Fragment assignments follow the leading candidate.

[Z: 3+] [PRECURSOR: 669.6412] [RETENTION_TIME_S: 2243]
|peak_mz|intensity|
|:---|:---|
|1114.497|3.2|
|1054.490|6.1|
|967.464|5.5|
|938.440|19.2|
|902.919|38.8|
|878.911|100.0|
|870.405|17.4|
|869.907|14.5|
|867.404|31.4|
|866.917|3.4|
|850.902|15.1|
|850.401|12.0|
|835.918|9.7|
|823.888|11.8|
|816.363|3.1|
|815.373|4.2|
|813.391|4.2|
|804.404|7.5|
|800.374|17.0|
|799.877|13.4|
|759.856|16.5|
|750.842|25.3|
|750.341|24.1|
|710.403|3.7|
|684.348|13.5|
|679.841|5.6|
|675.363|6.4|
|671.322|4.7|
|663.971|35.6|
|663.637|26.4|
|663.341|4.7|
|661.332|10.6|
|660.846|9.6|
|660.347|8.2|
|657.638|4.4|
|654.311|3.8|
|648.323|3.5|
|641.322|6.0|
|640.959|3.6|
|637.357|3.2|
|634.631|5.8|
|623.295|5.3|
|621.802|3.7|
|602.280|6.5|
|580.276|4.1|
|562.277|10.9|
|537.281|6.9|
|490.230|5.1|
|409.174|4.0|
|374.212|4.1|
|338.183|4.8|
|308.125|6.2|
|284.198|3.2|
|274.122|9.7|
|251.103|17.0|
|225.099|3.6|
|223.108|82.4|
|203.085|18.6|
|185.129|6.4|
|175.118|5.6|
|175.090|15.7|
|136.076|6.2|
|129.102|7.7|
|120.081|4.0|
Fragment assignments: y1 +R (175.12) | y3 +QA (374.21) | y4 +Y (537.28) | y5 +F (684.35) | y6 +E (813.39) | y8 +DW (1114.50) | y9^2 +K (621.80) | y11^2 +C[Carbamidomethyl]P (750.34) | y12^2 +V (799.88) | y13^2 +T (850.40) | y14^2 +G (878.91) | b2 +SY (251.10) | b3 +G (308.13) | b4 +T (409.17) | y14-H2O^2 (869.91) | y14-NH3^2 (870.41) | b5-H2O (490.23) | a2 (223.11) | precursor-H2O^3 (663.64) | precursor-NH3^3 (663.97) | Imm-F (120.08) | Imm-Y (136.08) | y11^2 M+1 (750.84) | y12^2 M+1 (800.37) | y13^2 M+1 (850.90)
What it could be:
  SYGTVC[Carbamidomethyl]PKDWEFYQAR, probability 0.99
Precursor mass error: +1.3 ppm
Share of listed intensity explained: 58%
Bond coverage: 11 of 15
Precursor neutral mass: 2005.902 Da
Residues whose order the peaks leave open: S1-Y2, C6-P7, D9-W10, Q14-A15

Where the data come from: The sample: run type: standard. Fragmentation method: HCD. Source: synthetic peptides.